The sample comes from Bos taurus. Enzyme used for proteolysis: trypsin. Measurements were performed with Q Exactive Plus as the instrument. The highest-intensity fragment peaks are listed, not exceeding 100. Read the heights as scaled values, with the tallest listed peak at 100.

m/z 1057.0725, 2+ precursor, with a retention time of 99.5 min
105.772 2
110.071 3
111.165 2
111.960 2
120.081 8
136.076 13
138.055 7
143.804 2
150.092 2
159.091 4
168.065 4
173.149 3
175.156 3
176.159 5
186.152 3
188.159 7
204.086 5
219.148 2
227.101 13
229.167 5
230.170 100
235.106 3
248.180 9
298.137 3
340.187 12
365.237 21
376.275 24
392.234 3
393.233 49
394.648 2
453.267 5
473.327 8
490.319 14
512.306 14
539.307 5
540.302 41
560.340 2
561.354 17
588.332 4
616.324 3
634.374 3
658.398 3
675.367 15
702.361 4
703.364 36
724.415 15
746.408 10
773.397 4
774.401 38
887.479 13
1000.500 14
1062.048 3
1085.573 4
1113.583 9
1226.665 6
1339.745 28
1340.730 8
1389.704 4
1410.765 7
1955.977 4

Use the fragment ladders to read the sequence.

The precursor sits at m/z 1057.0725 with charge 2+, so the neutral mass is 2112.130 Da.

Take water plus a proton (19.018) as the start and read the y series from the C-terminus:
y1 376.275: +357.257 = K(+229.16)
y2 490.319: +114.044 = N
y3 561.354: +71.035 = A
y4 724.415: +163.061 = Y
y5 887.479: +163.064 = Y
y 1339.745: +452.266 = a gap, not read here
y 1410.765: +71.020 = A
Whole peptide (MH+) minus the last y ion: 702.37 = a gap, not read here

b series from the N-terminal end, starting value H+ (1.007):
b1 393.233: +392.226 = Y with the terminal +229.16
b2 540.302: +147.069 = F
b3 703.364: +163.062 = Y
b4 774.401: +71.037 = A
b6 1000.500: +226.099 = possibly E + P (order not shown)
b7 1113.583: +113.083 = L/I
b8 1226.665: +113.082 = L/I

These singly charged ions give only part of the sequence: (tmt)-YFYA<226.099>LLYYANK(tmt). Any L could be I.

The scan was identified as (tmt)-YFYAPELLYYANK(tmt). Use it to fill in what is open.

226.099 = PE (calculated 226.095)
Peptide mass: 2112.134 Da (calculated).

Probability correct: 99%
Fragment annotation: 120.081 imm. F; 136.076 imm. Y; 227.101 internal-PE; 230.170 tag ion; 235.106 internal-YA; 298.137 internal-APE; 340.187 internal-PEL; 365.237 a_1+; 376.275 y_1+; 393.233 b_1+; 453.267 internal-PELL; 490.319 y_2+; 512.306 a_2+; 540.302 b_2+; 561.354 y_3+; 675.367 a_3+; 703.364 b_3+; 724.415 y_4+; 746.408 a_4+; 774.401 b_4+; 887.479 y_5+; 1000.500 b_6+; 1113.583 b_7+; 1226.665 b_8+; 1339.745 y_9+; 1410.765 y_10+